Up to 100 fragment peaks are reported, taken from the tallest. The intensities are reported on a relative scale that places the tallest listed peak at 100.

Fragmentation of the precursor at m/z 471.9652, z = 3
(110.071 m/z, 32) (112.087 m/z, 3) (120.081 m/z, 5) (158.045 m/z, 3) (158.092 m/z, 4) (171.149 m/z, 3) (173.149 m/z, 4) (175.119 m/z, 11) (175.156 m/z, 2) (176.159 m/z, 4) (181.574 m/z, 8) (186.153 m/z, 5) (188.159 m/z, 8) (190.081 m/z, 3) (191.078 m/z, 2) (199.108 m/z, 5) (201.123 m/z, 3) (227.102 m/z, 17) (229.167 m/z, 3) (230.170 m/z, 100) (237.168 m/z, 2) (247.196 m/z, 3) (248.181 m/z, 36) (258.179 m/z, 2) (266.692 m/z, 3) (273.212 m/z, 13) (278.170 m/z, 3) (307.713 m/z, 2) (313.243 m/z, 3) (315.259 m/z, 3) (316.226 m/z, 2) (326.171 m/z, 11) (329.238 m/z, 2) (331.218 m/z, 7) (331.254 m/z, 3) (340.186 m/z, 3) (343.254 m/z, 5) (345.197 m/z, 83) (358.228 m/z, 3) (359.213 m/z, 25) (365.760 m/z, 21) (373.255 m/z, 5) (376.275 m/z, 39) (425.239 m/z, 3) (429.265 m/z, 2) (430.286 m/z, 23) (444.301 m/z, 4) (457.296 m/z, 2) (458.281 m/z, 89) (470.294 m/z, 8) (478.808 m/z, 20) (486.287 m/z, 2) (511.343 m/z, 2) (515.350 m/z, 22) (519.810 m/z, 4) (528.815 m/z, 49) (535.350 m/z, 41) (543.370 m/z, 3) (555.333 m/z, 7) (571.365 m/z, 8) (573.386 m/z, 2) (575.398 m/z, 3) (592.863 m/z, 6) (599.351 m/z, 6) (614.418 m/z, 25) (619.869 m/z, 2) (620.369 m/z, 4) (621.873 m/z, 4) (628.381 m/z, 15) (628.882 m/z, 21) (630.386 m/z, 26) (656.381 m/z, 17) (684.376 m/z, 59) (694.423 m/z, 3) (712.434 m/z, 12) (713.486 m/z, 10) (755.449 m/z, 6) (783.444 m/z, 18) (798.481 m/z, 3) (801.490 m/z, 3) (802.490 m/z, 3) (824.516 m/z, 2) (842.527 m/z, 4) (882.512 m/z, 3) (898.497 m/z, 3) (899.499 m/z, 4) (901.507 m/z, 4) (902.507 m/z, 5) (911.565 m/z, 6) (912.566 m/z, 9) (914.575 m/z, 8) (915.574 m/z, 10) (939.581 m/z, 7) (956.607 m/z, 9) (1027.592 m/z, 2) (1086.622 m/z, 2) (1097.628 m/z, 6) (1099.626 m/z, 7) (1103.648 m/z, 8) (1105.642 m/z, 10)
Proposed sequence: (+229.16)-DLPEVVRK(+229.16)
Conf.: very strong, 99%
PTMs: a TMT 6/10/11-plex tag on the N-terminus and a TMT 6/10/11-plex tag on K8; Calculated mass: 1412.8757 Da; Matched intensity: 58%; Backbone bonds with an ion: 7 of 7; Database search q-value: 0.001; Taxon: Mus musculus; Observed mass: 1412.874 Da; Peptide ends: one end was not made by the enzyme; Order not shown by the fragments: none
Fragment ions: y1 376.275, y2(2+) 266.692, y3(2+) 316.226, y4(2+) 365.760, y5(2+) 430.286, y6 956.607, y6(2+) 478.808, y7(2+) 535.350, b1 345.197, b2 458.281, b3 555.333, b4 684.376, b5 783.444, b6 882.512, b7(2+) 519.810, y2-17 515.350, y2-17(2+) 258.179, y3-17 614.418, y3-17(2+) 307.713, y4-17 713.486, y5-17 842.527, y6-17 939.581, y6-17(2+) 470.294, a4 656.381, a5 755.449, internal-PE-28 199.108, internal-PE 227.102, internal-PEV 326.171, internal-LPE 340.186, internal-PEVV 425.239, immonium R-17 112.087, intact tag 230.170

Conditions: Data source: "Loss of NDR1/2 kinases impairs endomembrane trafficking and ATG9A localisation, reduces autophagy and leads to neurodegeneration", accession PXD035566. Derived from Mus musculus. Experimental condition: strain: C57BL/6J background; material: hippocampus; time: postnatal day 20; extract: total proteome (phospho-enrichment flow-through), high-pH reversed-phase fraction; tmt mix: 5 control and 5 Ndr1/2 double knockout hippocampi; fraction: high-pH fraction 4. Cleaved with trypsin. Fragmentation was carried out by HCD, with Orbitrap Eclipse as the instrument.